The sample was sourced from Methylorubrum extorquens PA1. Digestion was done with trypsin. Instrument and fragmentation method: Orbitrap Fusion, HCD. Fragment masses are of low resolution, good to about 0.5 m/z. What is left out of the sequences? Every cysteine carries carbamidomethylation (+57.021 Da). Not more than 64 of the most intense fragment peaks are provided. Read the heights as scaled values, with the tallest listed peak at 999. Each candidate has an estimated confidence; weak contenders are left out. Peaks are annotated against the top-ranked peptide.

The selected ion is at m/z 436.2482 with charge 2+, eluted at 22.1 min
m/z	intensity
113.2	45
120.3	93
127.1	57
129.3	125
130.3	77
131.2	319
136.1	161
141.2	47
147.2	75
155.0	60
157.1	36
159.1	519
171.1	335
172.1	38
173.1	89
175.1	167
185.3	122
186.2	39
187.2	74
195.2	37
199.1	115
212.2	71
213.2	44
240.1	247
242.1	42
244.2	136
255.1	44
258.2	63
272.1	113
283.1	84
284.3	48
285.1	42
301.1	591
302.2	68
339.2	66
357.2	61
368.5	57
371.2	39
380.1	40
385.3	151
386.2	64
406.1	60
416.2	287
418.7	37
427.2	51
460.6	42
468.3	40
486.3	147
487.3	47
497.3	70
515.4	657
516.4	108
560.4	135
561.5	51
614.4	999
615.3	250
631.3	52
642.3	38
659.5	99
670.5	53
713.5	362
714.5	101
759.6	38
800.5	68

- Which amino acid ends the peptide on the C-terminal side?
  Lysine, written K.

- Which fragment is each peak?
  a2 = 131.2 | b2-18 = 141.2 | y1 = 147.2 | b2 = 159.1 | b3-18 = 240.1 | y2 = 244.2 | b3 = 258.2 | y3 = 301.1 | b4-18 = 339.2 | b4 = 357.2 | y4 = 416.2 | y5-18 = 497.3 | y5 = 515.4 | y5 isotope = 516.4 | y6 = 614.4 | y6 isotope = 615.3 | y7 = 713.5 | y7 isotope = 714.5 | y8 = 800.5

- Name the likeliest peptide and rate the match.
  ASVVVDGPK
How sure: very strong
Lower-ranked matches: none close

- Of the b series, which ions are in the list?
  b2, b3 and b4.

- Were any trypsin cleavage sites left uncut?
  Missed cleavages: none.

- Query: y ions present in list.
  y1, y2, y3, y4, y5, y6, y7 and y8.